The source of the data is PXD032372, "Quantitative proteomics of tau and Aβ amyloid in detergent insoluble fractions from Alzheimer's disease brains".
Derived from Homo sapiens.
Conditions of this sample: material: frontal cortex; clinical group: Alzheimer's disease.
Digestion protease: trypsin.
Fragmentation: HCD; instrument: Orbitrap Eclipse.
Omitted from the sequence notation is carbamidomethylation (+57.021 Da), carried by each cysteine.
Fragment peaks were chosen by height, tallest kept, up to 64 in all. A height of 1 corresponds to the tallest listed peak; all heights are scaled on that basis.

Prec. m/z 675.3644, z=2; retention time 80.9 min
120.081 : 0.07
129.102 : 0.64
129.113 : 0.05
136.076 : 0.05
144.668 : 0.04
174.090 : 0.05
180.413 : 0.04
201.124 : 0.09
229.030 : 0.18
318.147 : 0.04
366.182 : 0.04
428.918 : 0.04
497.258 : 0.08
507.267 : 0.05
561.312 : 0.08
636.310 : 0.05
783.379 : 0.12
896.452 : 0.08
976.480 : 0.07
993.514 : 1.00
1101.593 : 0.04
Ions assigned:
507.267 y4
636.310 y5
783.379 y6
993.514 y8
497.258 y8^2
561.312 y9^2
976.480 y8-NH3
201.124 a2
120.081 F immonium
129.113 R immonium
Best match: DLKPIFEQFGR
Estimated confidence: 0.50
Lower-ranked matches: DLKPLFEQFGR - 0.50
Leucine and isoleucine cannot be told apart here.